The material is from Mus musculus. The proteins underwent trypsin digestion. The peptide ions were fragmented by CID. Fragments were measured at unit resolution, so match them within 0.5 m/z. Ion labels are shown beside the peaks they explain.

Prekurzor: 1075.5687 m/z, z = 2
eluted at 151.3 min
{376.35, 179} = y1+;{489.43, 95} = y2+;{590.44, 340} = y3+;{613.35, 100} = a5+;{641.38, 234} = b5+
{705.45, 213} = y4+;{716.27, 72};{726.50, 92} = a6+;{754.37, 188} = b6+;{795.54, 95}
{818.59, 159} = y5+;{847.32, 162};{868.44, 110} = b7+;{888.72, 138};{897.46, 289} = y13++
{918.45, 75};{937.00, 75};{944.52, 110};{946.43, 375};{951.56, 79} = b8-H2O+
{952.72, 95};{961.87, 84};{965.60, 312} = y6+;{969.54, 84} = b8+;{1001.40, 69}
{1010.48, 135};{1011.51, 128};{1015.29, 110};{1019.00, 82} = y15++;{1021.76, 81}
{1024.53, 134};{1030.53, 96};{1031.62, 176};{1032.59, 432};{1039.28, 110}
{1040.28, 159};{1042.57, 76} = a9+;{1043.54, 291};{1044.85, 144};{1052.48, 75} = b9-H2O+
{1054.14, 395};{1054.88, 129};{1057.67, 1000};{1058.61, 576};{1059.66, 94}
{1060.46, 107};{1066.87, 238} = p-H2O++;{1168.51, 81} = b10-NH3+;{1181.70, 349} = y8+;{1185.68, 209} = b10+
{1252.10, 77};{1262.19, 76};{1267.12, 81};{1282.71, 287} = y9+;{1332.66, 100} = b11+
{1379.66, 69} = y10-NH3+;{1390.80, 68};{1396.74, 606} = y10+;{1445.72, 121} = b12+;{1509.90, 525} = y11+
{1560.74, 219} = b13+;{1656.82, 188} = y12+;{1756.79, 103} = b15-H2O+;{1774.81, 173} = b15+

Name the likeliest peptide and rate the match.
LNEHFLNTTDFLDTIK[TMT6plex] [99%]

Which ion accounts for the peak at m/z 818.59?
Assignment for m/z 818.59: y5+, i.e. the last 5 residues (LDTIK), charge 1+.

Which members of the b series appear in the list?
b5, b6, b7, b8, b10, b11, b12, b13 and b15.

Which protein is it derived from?
Isocitrate dehydrogenase [NADP], mitochondrial (Idh2, P54071), residues 427 to 442.

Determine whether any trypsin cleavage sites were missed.
Zero.